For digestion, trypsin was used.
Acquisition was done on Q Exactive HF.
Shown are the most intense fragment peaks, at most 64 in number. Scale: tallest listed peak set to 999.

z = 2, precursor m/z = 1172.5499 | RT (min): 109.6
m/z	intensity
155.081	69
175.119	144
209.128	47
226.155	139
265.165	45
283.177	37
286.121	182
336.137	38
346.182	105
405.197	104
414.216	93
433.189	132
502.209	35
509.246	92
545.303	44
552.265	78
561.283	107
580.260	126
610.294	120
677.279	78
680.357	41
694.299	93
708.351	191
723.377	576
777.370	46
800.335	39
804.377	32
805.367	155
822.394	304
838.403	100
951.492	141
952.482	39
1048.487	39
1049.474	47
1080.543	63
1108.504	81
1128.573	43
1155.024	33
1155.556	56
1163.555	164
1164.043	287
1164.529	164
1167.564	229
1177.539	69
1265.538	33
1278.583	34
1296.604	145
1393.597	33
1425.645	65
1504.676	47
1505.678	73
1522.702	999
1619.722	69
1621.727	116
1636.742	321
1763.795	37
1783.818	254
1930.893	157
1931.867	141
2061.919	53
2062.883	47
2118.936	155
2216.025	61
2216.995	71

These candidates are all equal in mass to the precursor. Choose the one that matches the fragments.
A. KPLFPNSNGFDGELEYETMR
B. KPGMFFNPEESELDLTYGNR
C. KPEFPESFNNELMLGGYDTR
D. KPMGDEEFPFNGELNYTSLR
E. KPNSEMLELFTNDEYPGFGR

Result: B, KPGMFFNPEESELDLTYGNR. The number of matched b and y ions is 5 for A, 29 for B, 5 for C, 7 for D and 5 for E.

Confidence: high
Fragment annotation: {"y13": 1522.702, "y6": 723.377, "y14": 1636.742, "b7": 822.394, "precursor-NH3++": 1164.043, "y15": 1783.818, "y10": 1167.564, "b6": 708.351, "PGM internal": 286.121, "precursor-H2O++": 1163.555, "y16": 1930.893, "y18": 2118.936, "b7-NH3": 805.367, "y11": 1296.604, "y1": 175.119, "y8": 951.492, "b2": 226.155, "PGMF internal": 433.189, "b10-H2O++": 580.260, "y5": 610.294, "b14": 1621.727, "b5": 561.283, "y3": 346.182, "y7": 838.403, "b4": 414.216, "PGMFFN internal": 694.299, "y4": 509.246, "y19++": 1108.504, "y13-NH3": 1505.678, "b10": 1177.539, "PG internal": 155.081, "y14-NH3": 1619.722, "y12": 1425.645, "y9": 1080.543, "y19": 2216.025, "y17": 2061.919, "y13-H2O": 1504.676, "b2-NH3": 209.128, "b3-H2O": 265.165, "a6": 680.357, "b9": 1048.487, "GMF internal": 336.137, "b3": 283.177, "y11-H2O": 1278.583, "b12": 1393.597, "b7-H2O": 804.377}